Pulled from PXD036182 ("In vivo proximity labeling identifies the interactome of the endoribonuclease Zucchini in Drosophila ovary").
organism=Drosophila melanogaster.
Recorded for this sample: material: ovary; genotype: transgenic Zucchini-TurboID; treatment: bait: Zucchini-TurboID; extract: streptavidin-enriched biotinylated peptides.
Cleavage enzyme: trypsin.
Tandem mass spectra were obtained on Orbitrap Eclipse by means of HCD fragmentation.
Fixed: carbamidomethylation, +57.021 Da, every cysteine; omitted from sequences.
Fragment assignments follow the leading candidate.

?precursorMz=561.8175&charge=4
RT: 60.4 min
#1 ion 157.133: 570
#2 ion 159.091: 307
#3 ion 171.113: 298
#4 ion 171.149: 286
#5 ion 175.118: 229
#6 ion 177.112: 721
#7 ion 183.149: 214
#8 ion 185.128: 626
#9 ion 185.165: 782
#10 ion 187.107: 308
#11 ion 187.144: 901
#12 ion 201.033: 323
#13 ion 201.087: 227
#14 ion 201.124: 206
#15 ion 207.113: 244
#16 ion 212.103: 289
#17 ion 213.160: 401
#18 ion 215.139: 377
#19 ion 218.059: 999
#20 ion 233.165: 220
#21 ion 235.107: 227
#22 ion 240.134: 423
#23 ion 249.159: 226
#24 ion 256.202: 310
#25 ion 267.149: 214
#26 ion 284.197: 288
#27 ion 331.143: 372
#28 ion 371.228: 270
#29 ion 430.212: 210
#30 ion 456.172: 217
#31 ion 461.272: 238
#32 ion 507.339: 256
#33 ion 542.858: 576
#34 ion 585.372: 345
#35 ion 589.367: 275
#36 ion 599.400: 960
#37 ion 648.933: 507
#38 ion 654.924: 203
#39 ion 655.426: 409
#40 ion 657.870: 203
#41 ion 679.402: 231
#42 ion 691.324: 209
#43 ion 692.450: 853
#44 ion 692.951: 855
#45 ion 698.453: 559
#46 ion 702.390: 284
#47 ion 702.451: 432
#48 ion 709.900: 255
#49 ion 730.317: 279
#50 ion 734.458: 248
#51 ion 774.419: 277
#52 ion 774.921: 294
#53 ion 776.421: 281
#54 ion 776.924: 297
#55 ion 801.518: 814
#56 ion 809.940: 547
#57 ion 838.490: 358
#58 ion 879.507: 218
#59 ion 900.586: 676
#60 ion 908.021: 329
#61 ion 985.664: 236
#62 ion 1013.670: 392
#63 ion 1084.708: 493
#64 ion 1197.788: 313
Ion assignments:
y4 461.27
y5 +K 589.37
y6 +L 702.45
y7 +V 801.52
y8 +V 900.59
y9 +L 1013.67
y9++ 507.34
y10 +A 1084.71
y10++ 542.86
y11 +L 1197.79
y11++ 599.40
y12++ +V 648.93
y13++ +S 692.45
y17++ 908.02
b2 +GC 218.06
b3 +I 331.14
b4 +V 430.21
b7 +DAN 730.32
int VLA 284.20
int SVLA 371.23
y13++ iso1 692.95
Ranked matches:
- GCIVDANMSVLALVVLKKGEK | 99%
PTMs: only the fixed ones | Theoretical neutral mass: 2243.2381 Da | Precursor mass error: +1.2 ppm | Explained intensity: 42% | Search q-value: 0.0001 | Observed mass: 2243.241 Da